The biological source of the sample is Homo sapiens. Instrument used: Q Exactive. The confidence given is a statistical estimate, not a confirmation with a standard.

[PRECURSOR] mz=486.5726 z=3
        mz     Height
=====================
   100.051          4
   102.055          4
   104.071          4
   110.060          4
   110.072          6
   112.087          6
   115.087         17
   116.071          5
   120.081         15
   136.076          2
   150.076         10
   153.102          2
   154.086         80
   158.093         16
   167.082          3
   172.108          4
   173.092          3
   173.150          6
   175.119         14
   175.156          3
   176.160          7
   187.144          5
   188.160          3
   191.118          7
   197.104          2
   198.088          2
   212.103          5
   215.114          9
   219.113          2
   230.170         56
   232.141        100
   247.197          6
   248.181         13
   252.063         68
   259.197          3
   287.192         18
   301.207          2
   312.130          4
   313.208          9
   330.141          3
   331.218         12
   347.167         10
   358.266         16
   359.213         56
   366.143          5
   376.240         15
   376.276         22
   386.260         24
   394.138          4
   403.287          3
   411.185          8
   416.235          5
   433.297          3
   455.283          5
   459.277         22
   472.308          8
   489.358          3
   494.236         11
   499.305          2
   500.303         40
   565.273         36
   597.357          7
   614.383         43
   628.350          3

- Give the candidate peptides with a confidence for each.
  [TMT6plex]-WMT[Phospho]DRQVGR
Confidence in the match: probable, 90%
Alternatives: none

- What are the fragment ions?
  y2+ 232.141 | cleaved tag 230.170 | y4+ 459.277 | y1-NH3+ 158.093 | y1+ 175.119 | y3+ 331.218 | y2-NH3+ 215.114 | imm R-NH3 112.087 | b1+ 416.235

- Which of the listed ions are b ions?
  b1.

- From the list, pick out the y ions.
  y1, y2, y3 and y4.

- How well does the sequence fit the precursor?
  m/z calculated: 486.5689. Resulting error: +7.6 ppm.